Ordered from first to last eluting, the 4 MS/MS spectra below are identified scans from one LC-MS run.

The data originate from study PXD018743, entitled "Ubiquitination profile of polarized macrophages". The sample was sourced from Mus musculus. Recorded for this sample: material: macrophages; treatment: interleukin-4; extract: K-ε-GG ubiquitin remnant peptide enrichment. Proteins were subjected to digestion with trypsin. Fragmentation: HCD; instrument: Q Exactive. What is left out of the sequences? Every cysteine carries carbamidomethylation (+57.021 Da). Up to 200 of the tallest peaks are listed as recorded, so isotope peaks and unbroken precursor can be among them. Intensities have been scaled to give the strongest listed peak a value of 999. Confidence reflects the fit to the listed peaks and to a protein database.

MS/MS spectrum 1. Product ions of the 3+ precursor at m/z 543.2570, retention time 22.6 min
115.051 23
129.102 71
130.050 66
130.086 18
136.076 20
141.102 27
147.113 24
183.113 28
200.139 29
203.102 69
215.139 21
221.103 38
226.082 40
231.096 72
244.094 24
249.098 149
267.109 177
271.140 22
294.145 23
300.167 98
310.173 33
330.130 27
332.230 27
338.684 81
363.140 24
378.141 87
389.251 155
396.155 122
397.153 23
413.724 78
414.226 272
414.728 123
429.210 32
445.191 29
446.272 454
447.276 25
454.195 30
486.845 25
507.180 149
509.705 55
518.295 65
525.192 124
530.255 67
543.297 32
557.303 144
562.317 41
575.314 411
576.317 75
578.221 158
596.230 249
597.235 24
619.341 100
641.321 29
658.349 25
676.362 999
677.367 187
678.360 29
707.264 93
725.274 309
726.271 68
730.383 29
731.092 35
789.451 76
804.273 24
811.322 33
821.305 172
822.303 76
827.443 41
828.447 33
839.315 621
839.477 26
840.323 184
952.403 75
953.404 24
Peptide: EHEEAENITEGK[GG]K
Match confidence: near certain, 99%
Competing matches: none close
Mass error: +0.4 ppm; Measured neutral mass: 1626.749 Da
Peak assignments: 129.102 is y1-H2O, 130.086 is y1-NH3, 147.113 is y1, 203.102 is TE-CO internal, 215.139 is IT internal, 226.082 is EN-H2O internal, 231.096 is TE internal, 244.094 is EN internal, 249.098 is b2-H2O, 267.109 is b2, 300.167 is GK[GG] internal, 330.130 is EEA internal, 338.684 is y5++, 363.140 is b6++, 378.141 is b3-H2O, 389.251 is y2, 396.155 is b3, 429.210 is EGK[GG] internal, 446.272 is y3, 447.276 is y3 isotope, 507.180 is b4-H2O, 525.192 is b4, 530.255 is TEGK[GG] internal, 557.303 is y4-H2O, 575.314 is y4, 576.317 is y4 isotope, 578.221 is b5-H2O, 596.230 is b5, 597.235 is b5 isotope, 658.349 is y5-H2O, 676.362 is y5, 677.367 is y5 isotope, 707.264 is b6-H2O, 725.274 is b6, 726.271 is b6 isotope, 789.451 is y6, 811.322 is a7, 821.305 is b7-H2O, 822.303 is b7-H2O isotope, 839.315 is b7, 840.323 is b7 isotope, 952.403 is b8, 953.404 is b8 isotope

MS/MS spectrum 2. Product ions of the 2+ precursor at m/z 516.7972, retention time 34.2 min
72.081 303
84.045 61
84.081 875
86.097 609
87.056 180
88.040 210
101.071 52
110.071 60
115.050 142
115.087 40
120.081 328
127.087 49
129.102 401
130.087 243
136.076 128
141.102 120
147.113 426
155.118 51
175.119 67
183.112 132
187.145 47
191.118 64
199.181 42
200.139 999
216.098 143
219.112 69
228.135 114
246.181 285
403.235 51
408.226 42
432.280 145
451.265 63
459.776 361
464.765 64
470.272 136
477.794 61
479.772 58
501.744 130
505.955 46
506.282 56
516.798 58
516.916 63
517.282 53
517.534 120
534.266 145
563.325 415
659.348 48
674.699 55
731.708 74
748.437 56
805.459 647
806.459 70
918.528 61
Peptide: NLK[GG]MSVVK
Match confidence: near certain, 99%
Competing matches: none close
Mass error: +0.1 ppm; From protein: Urokinase-type plasminogen activator (Plau, P06869); Measured neutral mass: 1031.580 Da
Peak assignments: 72.081 is imm(V), 84.081 is imm(K-NH3), 86.097 is imm(L/I), 87.056 is a1, 129.102 is y1-H2O, 130.087 is y1-NH3, 147.113 is y1, 200.139 is a2, 228.135 is b2, 246.181 is y2, 403.235 is y6++, 432.280 is y4, 451.265 is y7-NH3++, 459.776 is y7++, 470.272 is b3, 516.798 is precursor++, 563.325 is y5, 805.459 is y6, 806.459 is y6 isotope

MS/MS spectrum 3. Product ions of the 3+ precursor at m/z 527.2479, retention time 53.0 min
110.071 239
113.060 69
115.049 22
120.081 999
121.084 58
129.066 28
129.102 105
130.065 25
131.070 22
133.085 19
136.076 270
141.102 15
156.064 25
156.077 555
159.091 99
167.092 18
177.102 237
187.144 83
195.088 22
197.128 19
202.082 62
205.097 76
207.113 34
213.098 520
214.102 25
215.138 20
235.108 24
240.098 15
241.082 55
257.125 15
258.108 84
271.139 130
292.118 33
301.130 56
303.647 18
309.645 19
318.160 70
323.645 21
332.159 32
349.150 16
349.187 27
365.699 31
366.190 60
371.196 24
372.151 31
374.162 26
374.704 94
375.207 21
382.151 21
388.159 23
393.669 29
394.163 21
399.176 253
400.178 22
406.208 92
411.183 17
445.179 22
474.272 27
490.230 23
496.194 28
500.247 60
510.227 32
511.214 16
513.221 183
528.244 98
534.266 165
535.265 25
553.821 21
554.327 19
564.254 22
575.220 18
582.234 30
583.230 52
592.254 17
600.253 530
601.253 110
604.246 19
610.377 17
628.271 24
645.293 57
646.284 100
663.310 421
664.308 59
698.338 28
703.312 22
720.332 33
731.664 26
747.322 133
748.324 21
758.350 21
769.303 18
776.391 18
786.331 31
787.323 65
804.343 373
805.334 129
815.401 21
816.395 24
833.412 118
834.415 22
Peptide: YK[GG]QEIGFSNWGH
Match confidence: near certain, 99%
Competing matches: none close
Mass error: +0.2 ppm; From protein: Mid1-interacting protein 1 (Mid1ip1, Q9CQ20); Measured neutral mass: 1578.722 Da
Peak assignments: 110.071 is imm(H), 120.081 is imm(F), 121.084 is imm(F) isotope, 136.076 is imm(Y), 156.077 is y1, 159.091 is imm(W), 177.102 is GF-CO internal, 195.088 is y2-H2O, 202.082 is SN internal, 205.097 is GF internal, 207.113 is FS-CO internal, 213.098 is y2, 214.102 is y2 isotope, 235.108 is FS internal, 240.098 is QE-H2O internal, 258.108 is QE internal, 292.118 is y5-NH3++, 301.130 is NW internal, 323.645 is b4-NH3++, 332.159 is b4++, 349.150 is FSN internal, 374.162 is y6++, 388.159 is SNW internal, 393.669 is y7-H2O++, 394.163 is y7-NH3++, 399.176 is y3, 400.178 is y3 isotope, 406.208 is b2, 496.194 is y4-NH3, 500.247 is K[GG]QE internal, 513.221 is y4, 534.266 is b3, 535.265 is b3 isotope, 583.230 is y5-NH3, 600.253 is y5, 601.253 is y5 isotope, 645.293 is b4-H2O, 646.284 is b4-NH3, 663.310 is b4, 664.308 is b4 isotope, 747.322 is y6, 748.324 is y6 isotope, 776.391 is b5, 786.331 is y7-H2O, 787.323 is y7-NH3, 804.343 is y7, 815.401 is b6-H2O, 816.395 is b6-NH3, 833.412 is b6, 834.415 is b6 isotope

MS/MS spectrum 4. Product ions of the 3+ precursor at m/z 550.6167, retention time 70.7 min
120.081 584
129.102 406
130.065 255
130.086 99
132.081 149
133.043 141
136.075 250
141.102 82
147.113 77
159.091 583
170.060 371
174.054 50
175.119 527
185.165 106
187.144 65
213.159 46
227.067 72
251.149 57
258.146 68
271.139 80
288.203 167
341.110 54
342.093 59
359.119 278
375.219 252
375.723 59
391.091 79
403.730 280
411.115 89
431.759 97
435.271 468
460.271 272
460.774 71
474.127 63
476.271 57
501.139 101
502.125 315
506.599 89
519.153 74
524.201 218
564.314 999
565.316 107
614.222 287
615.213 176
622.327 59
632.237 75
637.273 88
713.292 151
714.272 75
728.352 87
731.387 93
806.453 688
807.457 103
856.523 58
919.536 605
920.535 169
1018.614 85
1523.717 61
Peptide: QDDCLVLK[GG]EFLR
Match confidence: near certain, 99%
Competing matches: none close
Mass error: +2.4 ppm; From protein: Formin-like protein 1 (Fmnl1, Q9JL26); Measured neutral mass: 1648.828 Da
Peak assignments: 120.081 is imm(F), 133.043 is imm(C(cam)), 175.119 is y1, 185.165 is LV-CO internal, 213.159 is LV internal, 227.067 is b2-NH3, 288.203 is y2, 341.110 is b3-H2O, 342.093 is b3-NH3, 359.119 is b3, 391.091 is DDC internal, 403.730 is y5++, 435.271 is y3, 460.271 is y6++, 460.774 is y6++ isotope, 501.139 is b4-H2O, 502.125 is b4-NH3, 519.153 is b4, 564.314 is y4, 565.316 is y4 isotope, 614.222 is b5-H2O, 615.213 is b5-NH3, 632.237 is b5, 713.292 is b6-H2O, 714.272 is b6-NH3, 806.453 is y5, 807.457 is y5 isotope, 919.536 is y6, 920.535 is y6 isotope, 1018.614 is y7